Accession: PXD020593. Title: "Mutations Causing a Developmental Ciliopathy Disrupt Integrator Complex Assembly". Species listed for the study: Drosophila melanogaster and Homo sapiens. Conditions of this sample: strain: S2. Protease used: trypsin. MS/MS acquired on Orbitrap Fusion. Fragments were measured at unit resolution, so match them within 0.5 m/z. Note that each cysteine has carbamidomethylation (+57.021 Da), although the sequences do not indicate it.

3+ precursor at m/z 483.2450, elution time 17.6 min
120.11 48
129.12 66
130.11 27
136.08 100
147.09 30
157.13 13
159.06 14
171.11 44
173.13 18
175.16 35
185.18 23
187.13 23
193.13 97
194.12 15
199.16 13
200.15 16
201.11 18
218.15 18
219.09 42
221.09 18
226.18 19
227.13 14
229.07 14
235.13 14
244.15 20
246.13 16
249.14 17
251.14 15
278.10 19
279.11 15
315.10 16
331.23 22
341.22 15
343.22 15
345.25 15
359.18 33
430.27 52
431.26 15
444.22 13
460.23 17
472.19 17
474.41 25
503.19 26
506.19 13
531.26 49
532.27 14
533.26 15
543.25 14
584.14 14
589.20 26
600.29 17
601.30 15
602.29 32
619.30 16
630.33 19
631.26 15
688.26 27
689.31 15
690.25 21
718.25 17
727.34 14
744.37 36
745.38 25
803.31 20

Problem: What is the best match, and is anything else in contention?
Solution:
1) DMDKVEQATALAR (99%)

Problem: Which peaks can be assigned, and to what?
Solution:
* 175.16 = y_1
* 219.09 = a_2
* 229.07 = y_2-NH3 or b_2-H2O
* 246.13 = y_2
* 341.22 = y_3-H2O
* 359.18 = y_3
* 430.27 = y_4
* 431.26 = y_4 M+1
* 531.26 = y_5
* 532.27 = y_5 M+1
* 589.20 = b_5
* 602.29 = y_6
* 718.25 = b_6